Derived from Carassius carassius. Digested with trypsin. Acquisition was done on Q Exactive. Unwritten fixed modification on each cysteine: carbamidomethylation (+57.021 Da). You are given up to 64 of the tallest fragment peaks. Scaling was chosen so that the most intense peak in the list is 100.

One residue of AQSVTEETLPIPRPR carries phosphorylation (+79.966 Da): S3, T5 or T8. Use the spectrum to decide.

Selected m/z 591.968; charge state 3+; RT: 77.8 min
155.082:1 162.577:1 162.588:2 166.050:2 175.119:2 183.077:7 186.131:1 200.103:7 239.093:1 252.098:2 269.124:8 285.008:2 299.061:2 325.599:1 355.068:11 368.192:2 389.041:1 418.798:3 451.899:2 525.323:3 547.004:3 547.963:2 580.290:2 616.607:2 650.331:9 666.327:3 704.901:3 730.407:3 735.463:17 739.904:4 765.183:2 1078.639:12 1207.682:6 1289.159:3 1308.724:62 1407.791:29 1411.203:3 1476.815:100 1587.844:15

Supporting ion data: y11 at 1308.724 and y12 at 1407.791. Fit: S3, not T5. S3, not T8, is consistent with y9 at 1078.639, y11 at 1308.724 and y12 at 1407.791. The site is S3, and the peptide is written AQS(+79.97)VTEETLPIPRPR.

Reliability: 95%
Fragment assignments: 175.119 (y1) | 183.077 (b2-NH3) | 200.103 (b2) | 269.124 (b3-H3PO4) | 368.192 (b4-H3PO4) | 525.323 (y4) | 735.463 (y6) | 1078.639 (y9) | 1207.682 (y10) | 1308.724 (y11) | 1407.791 (y12) | 1476.815 (y13-H3PO4)